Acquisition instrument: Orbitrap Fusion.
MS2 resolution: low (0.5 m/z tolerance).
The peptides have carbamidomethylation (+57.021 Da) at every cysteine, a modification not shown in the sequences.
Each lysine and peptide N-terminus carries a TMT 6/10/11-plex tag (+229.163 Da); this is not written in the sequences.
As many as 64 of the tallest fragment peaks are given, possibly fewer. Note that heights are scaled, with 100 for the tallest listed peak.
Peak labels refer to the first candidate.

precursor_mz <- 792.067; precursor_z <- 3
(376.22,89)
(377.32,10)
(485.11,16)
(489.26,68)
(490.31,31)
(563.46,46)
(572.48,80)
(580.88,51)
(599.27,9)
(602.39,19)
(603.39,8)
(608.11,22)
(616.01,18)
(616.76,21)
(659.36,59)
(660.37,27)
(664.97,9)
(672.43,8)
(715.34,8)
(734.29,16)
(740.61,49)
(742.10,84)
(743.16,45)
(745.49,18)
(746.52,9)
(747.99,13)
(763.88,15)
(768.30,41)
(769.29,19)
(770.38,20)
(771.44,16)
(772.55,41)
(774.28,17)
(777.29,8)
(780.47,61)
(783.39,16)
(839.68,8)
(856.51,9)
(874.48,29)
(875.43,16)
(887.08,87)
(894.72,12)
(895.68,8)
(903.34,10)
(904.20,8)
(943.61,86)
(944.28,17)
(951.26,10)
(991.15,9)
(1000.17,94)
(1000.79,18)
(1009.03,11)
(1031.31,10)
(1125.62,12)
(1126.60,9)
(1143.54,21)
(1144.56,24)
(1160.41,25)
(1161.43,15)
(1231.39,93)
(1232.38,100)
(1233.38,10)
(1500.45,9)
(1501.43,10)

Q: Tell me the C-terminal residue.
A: Lysine, i.e. K.

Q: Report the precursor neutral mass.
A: A neutral mass of 2373.179 Da follows from (m/z − 1.00728) × 3.

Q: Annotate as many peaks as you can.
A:
  376.22 y1
  377.32 y1 13C
  489.26 y2
  490.31 y2 13C
  572.48 y9++
  602.39 y3
  603.39 y3 13C
  608.11 y10++
  616.01 b9-H3PO4++ or b8++
  659.36 y4
  660.37 y4 13C
  664.97 b9++
  672.43 y11++
  715.34 b10++
  734.29 b4-H3PO4
  745.49 b12-H3PO4++
  770.38 y5-NH3
  856.51 y6-H2O
  874.48 y6
  875.43 y6 13C
  887.08 b14++
  903.34 b5
  943.61 b15++
  1000.17 b16++
  1009.03 y16++
  1031.31 b6
  1125.62 y9-H2O
  1126.60 y9-H2O 13C
  1143.54 y9
  1160.41 b7
  1161.43 b7 13C
  1231.39 b8
  1500.45 b11
  1501.43 b11 13C

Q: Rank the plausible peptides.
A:
  QS[Phospho]FCAQEAPTASQGLLK - near certain